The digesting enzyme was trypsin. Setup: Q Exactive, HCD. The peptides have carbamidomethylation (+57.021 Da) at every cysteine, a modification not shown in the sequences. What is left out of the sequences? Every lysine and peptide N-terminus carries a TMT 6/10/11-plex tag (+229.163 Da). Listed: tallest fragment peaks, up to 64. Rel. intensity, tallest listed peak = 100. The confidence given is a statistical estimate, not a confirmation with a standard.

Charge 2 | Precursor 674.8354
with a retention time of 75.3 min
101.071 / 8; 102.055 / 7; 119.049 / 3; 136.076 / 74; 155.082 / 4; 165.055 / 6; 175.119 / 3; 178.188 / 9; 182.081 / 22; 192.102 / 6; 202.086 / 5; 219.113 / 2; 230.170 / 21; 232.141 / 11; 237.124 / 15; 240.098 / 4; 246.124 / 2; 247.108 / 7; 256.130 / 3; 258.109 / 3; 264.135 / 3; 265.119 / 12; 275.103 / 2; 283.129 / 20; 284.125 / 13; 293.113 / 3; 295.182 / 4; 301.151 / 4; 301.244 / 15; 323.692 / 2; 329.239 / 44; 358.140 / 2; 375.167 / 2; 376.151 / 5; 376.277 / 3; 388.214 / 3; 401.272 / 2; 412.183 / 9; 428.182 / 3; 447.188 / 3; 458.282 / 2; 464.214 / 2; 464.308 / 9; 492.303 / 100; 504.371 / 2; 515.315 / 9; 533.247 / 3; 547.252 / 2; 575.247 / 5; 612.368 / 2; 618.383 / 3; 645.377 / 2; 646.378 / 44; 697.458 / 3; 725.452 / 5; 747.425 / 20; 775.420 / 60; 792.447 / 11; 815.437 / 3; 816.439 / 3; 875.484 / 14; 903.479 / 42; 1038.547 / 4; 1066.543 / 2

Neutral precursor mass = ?
A neutral mass of 1347.656 Da follows from (m/z − 1.00728) × 2.

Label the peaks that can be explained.
182.08 -> y1 +Y; 283.13 -> y2 +T; 329.24 -> b1 +V; 492.30 -> b2 +Y; 646.38 -> b4 +PG; 775.42 -> b5 +E; 903.48 -> b6 +Q; 1066.54 -> b7 +Y; 265.12 -> y2-H2O; 428.18 -> y3-H2O; 301.24 -> a1; 464.31 -> a2; 618.38 -> a4; 747.43 -> a5; 875.48 -> a6; 1038.55 -> a7; 155.08 -> int(PG); 240.10 -> int(EQ-H2O); 258.11 -> int(EQ); 284.13 -> int(PGE); 412.18 -> int(PGEQ); 447.19 -> int(YPGE); 575.25 -> int(PGEQY); 101.07 -> immonium Q; 102.06 -> immonium E; 136.08 -> immonium Y; 230.17 -> tag ion

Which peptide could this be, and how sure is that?
VYPGEQYTY
Match probability: 99%

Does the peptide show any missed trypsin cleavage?
Count: 0.

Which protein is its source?
Ceruloplasmin (CP, P00450), residues 149 to 157.

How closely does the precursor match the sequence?
The error is +0.9 ppm, given a calculated m/z of 674.8348.